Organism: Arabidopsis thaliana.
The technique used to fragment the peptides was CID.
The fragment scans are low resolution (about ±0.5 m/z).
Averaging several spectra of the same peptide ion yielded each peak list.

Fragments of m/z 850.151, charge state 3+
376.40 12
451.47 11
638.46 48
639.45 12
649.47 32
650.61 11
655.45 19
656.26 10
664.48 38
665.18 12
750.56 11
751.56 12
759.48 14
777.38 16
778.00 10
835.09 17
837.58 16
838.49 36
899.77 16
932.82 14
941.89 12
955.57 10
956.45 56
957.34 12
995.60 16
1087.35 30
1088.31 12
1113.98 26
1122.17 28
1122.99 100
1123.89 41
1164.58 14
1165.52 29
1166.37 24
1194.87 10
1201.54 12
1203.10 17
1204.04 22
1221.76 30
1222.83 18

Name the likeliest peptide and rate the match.
[+304.2054]-AFDLGSK[+304.2054]PEGTSTPTK[+304.2054], 99%

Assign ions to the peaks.
y1 at 451.47, b3 at 638.46, b3 isotope at 639.45, y3 at 649.47, y3 isotope at 650.61, b7++ at 664.48, y4 at 750.56, b4 at 751.56, b9++ at 777.38, y5 at 837.58, y12++ at 899.77, y13++ at 956.45, y7 at 995.60, y15++ at 1087.35, y9 at 1221.76, y9 isotope at 1222.83